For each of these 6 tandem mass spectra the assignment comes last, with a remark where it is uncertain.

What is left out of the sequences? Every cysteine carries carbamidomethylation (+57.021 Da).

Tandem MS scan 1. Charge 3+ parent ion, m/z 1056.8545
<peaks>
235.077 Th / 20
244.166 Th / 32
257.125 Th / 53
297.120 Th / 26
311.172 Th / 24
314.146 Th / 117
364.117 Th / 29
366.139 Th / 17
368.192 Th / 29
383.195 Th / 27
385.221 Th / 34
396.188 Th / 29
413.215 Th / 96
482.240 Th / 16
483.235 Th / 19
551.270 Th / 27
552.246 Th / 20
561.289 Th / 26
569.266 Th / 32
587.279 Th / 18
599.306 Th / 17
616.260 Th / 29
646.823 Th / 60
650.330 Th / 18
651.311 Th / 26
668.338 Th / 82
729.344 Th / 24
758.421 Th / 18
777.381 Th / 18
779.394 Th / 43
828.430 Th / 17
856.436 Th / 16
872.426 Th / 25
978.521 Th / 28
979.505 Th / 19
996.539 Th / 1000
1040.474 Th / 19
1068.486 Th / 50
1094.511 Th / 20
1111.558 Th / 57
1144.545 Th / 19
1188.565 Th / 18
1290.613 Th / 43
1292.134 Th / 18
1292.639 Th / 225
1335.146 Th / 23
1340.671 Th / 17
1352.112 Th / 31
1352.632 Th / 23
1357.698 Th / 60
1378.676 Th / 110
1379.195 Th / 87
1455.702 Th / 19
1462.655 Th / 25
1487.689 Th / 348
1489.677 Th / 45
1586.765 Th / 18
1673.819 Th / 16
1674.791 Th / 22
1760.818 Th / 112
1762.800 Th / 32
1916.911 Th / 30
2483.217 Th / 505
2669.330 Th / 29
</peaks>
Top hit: NAAGVSSVPSDSTGAITAKDEVDPPQIDLDAK [probable]
Explained peaks: b3 at 257.125, b4-NH3 at 297.120, b4 at 314.146, a5 at 385.221, b5-NH3 at 396.188, b5 at 413.215, b6-H2O at 482.240, y5 at 561.289, b7-H2O at 569.266, b7 at 587.279, b8-H2O at 668.338, y9-H2O at 978.521, y9-NH3 at 979.505, y9 at 996.539, y10 at 1111.558, y27^2 at 1378.676, b18 at 1586.765, y24 at 2483.217, y26 at 2669.330

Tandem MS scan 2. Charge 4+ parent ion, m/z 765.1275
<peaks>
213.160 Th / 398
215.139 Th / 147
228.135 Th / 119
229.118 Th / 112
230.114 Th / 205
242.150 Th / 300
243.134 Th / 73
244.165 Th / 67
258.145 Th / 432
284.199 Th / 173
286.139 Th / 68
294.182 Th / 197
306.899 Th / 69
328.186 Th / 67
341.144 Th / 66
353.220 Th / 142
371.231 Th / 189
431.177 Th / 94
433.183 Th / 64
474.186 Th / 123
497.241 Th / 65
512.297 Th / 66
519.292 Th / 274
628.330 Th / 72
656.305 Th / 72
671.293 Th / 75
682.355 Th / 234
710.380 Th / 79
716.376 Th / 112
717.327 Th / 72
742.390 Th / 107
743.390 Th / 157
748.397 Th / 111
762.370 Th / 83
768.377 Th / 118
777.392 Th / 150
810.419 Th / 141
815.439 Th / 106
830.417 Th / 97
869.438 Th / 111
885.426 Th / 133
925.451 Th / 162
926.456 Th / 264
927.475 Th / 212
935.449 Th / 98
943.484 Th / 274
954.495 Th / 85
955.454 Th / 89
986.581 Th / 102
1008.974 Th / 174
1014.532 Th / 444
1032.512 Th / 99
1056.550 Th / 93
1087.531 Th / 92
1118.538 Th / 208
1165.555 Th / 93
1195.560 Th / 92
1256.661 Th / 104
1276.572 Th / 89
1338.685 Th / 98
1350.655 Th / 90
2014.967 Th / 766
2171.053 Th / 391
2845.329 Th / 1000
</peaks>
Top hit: VLATQTDHQTGGESFTQELAQHLAAEFK [probable]
Explained peaks: b2 at 213.160, b3 at 284.199, y2 at 294.182, y13^2 at 743.390, y7 at 815.439, y25^3 at 925.451, y8-NH3 at 926.456, y8 at 943.484, y9 at 1014.532, y19^2 at 1032.512, y20-H2O^2 at 1087.531, y11 at 1256.661, y26 at 2845.329

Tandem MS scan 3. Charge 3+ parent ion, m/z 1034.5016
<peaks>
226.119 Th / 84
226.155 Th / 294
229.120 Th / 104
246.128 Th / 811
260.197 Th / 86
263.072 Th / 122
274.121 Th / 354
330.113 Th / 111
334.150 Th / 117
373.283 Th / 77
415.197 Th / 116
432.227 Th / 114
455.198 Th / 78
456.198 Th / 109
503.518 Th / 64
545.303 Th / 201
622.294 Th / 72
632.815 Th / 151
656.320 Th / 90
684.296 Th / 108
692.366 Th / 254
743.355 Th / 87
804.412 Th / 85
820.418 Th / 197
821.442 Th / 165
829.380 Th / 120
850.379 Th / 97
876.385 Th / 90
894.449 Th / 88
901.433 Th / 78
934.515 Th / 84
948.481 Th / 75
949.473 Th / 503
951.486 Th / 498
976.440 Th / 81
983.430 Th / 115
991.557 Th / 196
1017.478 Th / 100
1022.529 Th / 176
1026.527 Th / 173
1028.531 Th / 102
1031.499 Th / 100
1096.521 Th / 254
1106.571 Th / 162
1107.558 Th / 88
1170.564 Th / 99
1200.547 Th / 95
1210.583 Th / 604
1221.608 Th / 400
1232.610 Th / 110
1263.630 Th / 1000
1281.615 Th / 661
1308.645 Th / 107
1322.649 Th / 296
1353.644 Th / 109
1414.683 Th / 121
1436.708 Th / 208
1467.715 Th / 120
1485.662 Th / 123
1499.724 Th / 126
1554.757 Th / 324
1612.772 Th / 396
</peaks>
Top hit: CIGGVIFFHETLYQNTDDGTNFAQLIK [probable]
Explained peaks: a2 at 246.128, y2 at 260.197, b2 at 274.121, y3 at 373.283, b11-H2O^2 at 622.294, b8 at 894.449, y9 at 991.557, b9 at 1031.499, y10 at 1106.571, y11 at 1221.608, y12 at 1322.649, y25^2 at 1414.683, y13 at 1436.708

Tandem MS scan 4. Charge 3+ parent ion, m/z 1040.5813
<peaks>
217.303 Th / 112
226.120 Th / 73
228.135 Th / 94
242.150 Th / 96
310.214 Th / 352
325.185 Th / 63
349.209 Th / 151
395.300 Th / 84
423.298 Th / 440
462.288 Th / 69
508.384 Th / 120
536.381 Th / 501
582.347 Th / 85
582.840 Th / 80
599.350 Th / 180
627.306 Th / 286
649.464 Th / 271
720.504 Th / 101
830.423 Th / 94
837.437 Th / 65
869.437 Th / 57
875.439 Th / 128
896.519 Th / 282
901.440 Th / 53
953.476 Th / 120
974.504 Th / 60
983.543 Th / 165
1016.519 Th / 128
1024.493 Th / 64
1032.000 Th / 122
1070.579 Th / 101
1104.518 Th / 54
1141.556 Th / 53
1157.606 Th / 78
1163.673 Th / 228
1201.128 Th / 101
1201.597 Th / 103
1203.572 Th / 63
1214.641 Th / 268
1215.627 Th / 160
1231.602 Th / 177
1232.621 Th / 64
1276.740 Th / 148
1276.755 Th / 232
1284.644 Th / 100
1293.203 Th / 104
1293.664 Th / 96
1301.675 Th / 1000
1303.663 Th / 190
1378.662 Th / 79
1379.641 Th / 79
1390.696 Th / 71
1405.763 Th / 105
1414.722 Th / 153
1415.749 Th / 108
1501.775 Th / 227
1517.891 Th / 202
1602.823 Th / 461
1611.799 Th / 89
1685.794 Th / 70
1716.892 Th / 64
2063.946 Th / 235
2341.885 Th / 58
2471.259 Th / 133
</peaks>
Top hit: LPVLLIANSQNIQITSLSGSSSPSLHITTK [confident]
Explained peaks: internal NI at 228.135, internal IQ at 242.150, b3 at 310.214, y3 at 349.209, a4 at 395.300, b4 at 423.298, y4 at 462.288, a5 at 508.384, b5 at 536.381, y5 at 599.350, b6 at 649.464, b7 at 720.504, y8 at 896.519, y9 at 983.543, y10 at 1070.579, y11 at 1157.606, b11 at 1163.673, y12 at 1214.641, b12 at 1276.755, y13-NH3 at 1284.644, y13 at 1301.675, y27^2 at 1405.763, y15 at 1501.775, b14 at 1517.891, y16 at 1602.823, y24 at 2471.259

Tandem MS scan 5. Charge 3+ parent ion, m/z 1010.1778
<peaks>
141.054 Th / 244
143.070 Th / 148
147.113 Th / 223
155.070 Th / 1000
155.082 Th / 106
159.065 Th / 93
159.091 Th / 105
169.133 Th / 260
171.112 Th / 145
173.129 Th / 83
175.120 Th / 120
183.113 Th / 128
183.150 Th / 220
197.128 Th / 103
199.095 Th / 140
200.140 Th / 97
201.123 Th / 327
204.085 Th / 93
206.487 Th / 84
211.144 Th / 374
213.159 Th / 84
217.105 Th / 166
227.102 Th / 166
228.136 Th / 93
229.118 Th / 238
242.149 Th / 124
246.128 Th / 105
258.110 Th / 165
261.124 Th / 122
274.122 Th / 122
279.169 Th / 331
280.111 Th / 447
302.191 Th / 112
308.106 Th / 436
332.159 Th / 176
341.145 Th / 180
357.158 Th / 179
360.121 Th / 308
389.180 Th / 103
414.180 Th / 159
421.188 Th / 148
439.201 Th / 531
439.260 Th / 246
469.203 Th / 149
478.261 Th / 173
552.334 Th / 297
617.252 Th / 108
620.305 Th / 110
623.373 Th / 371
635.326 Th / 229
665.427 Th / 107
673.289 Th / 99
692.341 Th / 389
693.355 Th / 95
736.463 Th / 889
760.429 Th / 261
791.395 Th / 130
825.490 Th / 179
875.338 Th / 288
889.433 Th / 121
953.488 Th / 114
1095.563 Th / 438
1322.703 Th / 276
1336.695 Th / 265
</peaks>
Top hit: LPIIDIAPM[Oxidation]DVGAPNQEFGIEVGPVCFL at M+1 [possible] / LPIIDIAPM[Oxidation]DIGAPDQEFGVEVGPVCFL [unlikely]
Another sequence also explains some of the peaks.
Explained peaks for the first candidate: a2 at 183.150, b2 at 211.144, internal VGA at 228.136, y2 at 279.169, internal PVC at 357.158, internal PM[Oxidation]D at 360.121, internal GPVC at 414.180, y3-H2O at 421.188, y3 at 439.201, internal PNQE at 469.203, b5 at 552.334, internal PIIDIA at 623.373, y5 at 635.326, b6 at 665.427, internal PNQEFG at 673.289, y6 at 692.341, b7 at 736.463, b10 at 1095.563, b13 at 1322.703

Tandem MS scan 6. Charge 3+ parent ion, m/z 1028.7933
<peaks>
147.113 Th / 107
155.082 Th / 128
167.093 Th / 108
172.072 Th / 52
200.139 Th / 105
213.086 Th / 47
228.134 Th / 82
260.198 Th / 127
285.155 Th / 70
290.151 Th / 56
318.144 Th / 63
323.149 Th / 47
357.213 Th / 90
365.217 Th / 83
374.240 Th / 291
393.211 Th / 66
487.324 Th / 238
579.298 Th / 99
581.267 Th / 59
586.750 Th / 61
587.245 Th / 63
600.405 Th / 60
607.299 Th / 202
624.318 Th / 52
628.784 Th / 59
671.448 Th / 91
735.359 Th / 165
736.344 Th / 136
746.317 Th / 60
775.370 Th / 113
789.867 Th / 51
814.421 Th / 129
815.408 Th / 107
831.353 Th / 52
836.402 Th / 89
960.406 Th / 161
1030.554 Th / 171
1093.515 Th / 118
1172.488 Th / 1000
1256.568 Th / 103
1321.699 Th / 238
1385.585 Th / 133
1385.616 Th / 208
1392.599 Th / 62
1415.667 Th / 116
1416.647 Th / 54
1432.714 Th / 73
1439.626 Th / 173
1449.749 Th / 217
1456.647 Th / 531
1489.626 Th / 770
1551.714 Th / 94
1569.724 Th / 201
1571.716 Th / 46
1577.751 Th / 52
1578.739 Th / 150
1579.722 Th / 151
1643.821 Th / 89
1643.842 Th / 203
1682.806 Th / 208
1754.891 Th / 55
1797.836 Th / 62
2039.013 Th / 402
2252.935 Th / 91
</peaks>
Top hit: QPALLGDHPPEYGGYPGYPDESYGYEGR [possible]
Explained peaks: internal GYP at 318.144, b4-NH3 at 393.211, y5 at 581.267, y10^2 at 586.750, b15-NH3^2 at 789.867, b8-H2O at 814.421, b8-NH3 at 815.408, y7 at 831.353, y8 at 960.406, y10 at 1172.488, y25-H2O^2 at 1385.616, b14-NH3 at 1415.667, y13 at 1489.626, b15-H2O at 1577.751, b15-NH3 at 1578.739, y20 at 2252.935

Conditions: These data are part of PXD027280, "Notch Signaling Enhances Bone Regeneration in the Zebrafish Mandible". Biological source: Danio rerio. Proteins were cut into peptides with trypsin. MS/MS acquired on Q Exactive HF. Where isotope peaks gave a fragment's charge, it was converted to its singly charged m/z.